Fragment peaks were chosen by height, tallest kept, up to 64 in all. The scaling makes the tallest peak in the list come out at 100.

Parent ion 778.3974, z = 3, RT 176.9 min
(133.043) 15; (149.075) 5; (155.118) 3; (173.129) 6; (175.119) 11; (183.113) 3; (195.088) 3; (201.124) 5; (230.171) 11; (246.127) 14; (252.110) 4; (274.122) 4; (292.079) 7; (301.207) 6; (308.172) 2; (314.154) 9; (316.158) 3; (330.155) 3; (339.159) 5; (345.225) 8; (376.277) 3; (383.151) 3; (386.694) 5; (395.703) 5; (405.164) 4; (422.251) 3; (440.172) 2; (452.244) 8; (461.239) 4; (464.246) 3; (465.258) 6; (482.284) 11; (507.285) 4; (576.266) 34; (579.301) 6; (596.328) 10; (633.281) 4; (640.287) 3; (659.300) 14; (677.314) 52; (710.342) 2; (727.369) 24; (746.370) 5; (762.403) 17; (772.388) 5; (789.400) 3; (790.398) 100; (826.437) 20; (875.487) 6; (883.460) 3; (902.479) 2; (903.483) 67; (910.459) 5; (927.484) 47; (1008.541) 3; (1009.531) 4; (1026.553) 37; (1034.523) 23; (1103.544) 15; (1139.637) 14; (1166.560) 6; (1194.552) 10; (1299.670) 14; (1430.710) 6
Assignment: [TMT6plex]-AC[Carbamidomethyl]DTLLMC[Carbamidomethyl]IVTVMNHGLR (prob. 0.99)
Formula: C95[13C]4H170N27[15N]O28S4
Theoretical neutral mass: 2332.1727 Da
Share of listed intensity explained: 87%
Backbone bonds with an ion: 16 of 17
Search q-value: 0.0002
Protein's organism: Homo sapiens
Fragment annotation:
(133.043) 15 <imm. C(cam)>; (149.075) 5 <?>; (155.118) 3 <?>; (173.129) 6 <internal VT-CO>; (175.119) 11 <y1>; (183.113) 3 <internal VT-H2O>; (195.088) 3 <internal HG>; (201.124) 5 <internal VT>; (230.171) 11 <tag ion>; (246.127) 14 <internal C[Carbamidomethyl]I-CO>; (252.110) 4 <internal NH>; (274.122) 4 <internal C[Carbamidomethyl]I>; (292.079) 7 <internal MC[Carbamidomethyl]>; (301.207) 6 <b1>; (308.172) 2 <internal HGL>; (314.154) 9 <?>; (316.158) 3 <?>; (330.155) 3 <?>; (339.159) 5 <?>; (345.225) 8 <y3>; (376.277) 3 <?>; (383.151) 3 <internal MNH>; (386.694) 5 <?>; (395.703) 5 <?>; (405.164) 4 <internal LMC[Carbamidomethyl]>; (422.251) 3 <?>; (440.172) 2 <internal MNHG>; (452.244) 8 <?>; (461.239) 4 <b2>; (464.246) 3 <y8²⁺>; (465.258) 6 <y4-NH3>; (482.284) 11 <y4>; (507.285) 4 <?>; (576.266) 34 <b3>; (579.301) 6 <y5-NH3>; (596.328) 10 <y5>; (633.281) 4 <?>; (640.287) 3 <?>; (659.300) 14 <b4-H2O>; (677.314) 52 <b4>; (710.342) 2 <y6-NH3>; (727.369) 24 <y6>; (746.370) 5 <?>; (762.403) 17 <a5>; (772.388) 5 <?>; (789.400) 3 <?>; (790.398) 100 <b5>; (826.437) 20 <y7>; (875.487) 6 <a6>; (883.460) 3 <?>; (902.479) 2 <?>; (903.483) 67 <b6>; (910.459) 5 <y8-NH3>; (927.484) 47 <y8>; (1008.541) 3 <y9-H2O>; (1009.531) 4 <y9-NH3>; (1026.553) 37 <y9>; (1034.523) 23 <b7>; (1103.544) 15 <?>; (1139.637) 14 <y10>; (1166.560) 6 <a8>; (1194.552) 10 <b8>; (1299.670) 14 <y11>; (1430.710) 6 <y12>

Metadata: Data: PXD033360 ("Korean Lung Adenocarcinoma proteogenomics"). The sample was taken from Homo sapiens. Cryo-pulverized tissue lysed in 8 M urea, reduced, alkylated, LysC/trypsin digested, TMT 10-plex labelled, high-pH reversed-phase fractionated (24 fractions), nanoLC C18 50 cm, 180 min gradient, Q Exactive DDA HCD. Sample conditions: material: lung tissue; clinical group: never-smoker lung adenocarcinoma without EGFR or ALK alteration; extract: tryptic peptides, high-pH reversed-phase fraction, global proteome; fraction: 3. The proteins had been digested by trypsin. Tandem mass spectra were obtained on Q Exactive by means of HCD fragmentation.